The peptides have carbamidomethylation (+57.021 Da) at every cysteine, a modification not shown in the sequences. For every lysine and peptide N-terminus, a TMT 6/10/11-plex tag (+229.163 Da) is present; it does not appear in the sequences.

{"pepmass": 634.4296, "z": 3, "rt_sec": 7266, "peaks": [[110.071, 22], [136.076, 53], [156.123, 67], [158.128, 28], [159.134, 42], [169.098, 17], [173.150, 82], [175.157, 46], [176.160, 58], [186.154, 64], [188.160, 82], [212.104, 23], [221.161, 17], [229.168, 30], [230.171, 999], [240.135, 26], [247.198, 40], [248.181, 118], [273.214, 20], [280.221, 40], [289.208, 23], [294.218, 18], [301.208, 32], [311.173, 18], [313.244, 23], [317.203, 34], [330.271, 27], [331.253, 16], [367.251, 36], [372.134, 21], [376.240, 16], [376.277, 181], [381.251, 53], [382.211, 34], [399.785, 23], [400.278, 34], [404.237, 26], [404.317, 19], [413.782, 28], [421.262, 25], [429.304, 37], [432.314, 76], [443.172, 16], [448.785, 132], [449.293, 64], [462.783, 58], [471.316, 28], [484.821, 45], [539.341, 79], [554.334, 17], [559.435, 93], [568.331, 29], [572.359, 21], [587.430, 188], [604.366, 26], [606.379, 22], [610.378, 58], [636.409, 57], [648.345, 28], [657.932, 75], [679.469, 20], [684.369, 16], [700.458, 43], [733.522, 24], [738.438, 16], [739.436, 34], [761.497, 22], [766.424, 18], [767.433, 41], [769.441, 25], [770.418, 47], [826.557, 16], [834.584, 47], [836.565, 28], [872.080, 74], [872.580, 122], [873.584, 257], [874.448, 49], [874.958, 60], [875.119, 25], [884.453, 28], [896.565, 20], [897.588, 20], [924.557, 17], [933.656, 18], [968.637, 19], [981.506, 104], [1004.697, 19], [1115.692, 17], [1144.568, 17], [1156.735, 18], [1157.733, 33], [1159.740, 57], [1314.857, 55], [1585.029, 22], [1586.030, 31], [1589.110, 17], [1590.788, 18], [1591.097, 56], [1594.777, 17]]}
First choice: KPAAAAVTKK
Conf.: 0.99
Modifications: only the fixed ones | Molecular formula: C76[13C]16H161N17[15N]4O20 | Calculated mass: 1900.2645 Da | Explained intensity: 34% | Backbone bonds with an ion: 6 of 9 | Source protein: Histone H1.2 (H1-2, P15864) | Protein positions: 160-169 | Taxon: Mus musculus
Ion assignments:
- y1, 376.277
- y3, 834.584
- y4, 933.656
- y5, 1004.697
- y9, 1314.857
- y9++, 657.932
- b1, 587.430
- b1++, 294.218
- b4, 826.557
- b4++, 413.782
- b5, 897.588
- b6, 968.637
- b6++, 484.821
- a1, 559.435
- cleaved tag, 230.171

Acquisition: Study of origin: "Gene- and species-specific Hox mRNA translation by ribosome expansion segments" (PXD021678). The origin of the sample is Mus musculus. Sample details: strain: C3H/10T1/2; material: cell lysate; extract: 4xS1m aptamer RNA pulldown, RNase A eluate. Protease used: trypsin. Precursors were fragmented using HCD; instrument: LTQ Orbitrap Elite.